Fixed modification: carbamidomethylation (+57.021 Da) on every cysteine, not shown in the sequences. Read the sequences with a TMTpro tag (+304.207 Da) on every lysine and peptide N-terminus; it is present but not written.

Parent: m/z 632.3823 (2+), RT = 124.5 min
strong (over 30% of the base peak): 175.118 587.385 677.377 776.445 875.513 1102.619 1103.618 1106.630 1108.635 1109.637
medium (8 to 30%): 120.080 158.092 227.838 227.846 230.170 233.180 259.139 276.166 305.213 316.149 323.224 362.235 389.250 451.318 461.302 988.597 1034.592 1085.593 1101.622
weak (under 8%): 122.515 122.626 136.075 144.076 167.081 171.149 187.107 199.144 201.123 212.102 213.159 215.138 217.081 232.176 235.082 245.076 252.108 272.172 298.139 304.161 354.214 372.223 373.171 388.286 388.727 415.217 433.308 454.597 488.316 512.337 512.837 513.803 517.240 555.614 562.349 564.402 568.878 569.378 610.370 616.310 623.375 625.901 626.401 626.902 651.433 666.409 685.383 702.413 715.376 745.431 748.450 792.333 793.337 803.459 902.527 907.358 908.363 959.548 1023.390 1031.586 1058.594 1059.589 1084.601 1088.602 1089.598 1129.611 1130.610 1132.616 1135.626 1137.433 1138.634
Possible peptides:
1) GVTDVVITR, 0.99
Elemental formula: C49[13C]7H99N13[15N]2O17 | Calculated monoisotopic mass: 1262.7519 Da | Backbone bonds with an ion: 8 of 8 | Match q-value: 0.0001 | Source protein: 2-oxoglutarate and iron-dependent oxygenase domain-containing protein 3 (OGFOD3, Q6PK18) | Protein's organism: Homo sapiens | Neutral mass: 1262.750 Da | Order not fixed by the main ion series: none
Fragment ions: {"y5": 587.385, "b4": 677.377, "y1": 175.118, "b5": 776.445, "b6": 875.513, "y2-NH3": 259.139, "cleaved tag": 305.213, "y1-NH3": 158.092, "y2": 276.166, "b2": 461.302, "b1": 362.235, "internal VTD": 316.149, "y3": 389.250, "b7": 988.597, "y7": 803.459, "y4": 488.316, "y3-NH3": 372.223, "y5-H2O": 569.378, "y6": 702.413, "internal VTDV": 415.217, "parent-H2O(2+)": 623.375, "a2": 433.308, "y8": 902.527, "y6-NH3": 685.383, "b3": 562.349, "internal VTD-H2O": 298.139, "a5": 748.450}

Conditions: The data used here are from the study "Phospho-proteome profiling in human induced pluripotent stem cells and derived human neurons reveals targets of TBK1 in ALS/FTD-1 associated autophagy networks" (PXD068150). Sample from Homo sapiens. Sample conditions: method: TMTpro 18-plex, Orbitrap HCD MS2. The proteins had been digested by trypsin. Fragmentation: HCD.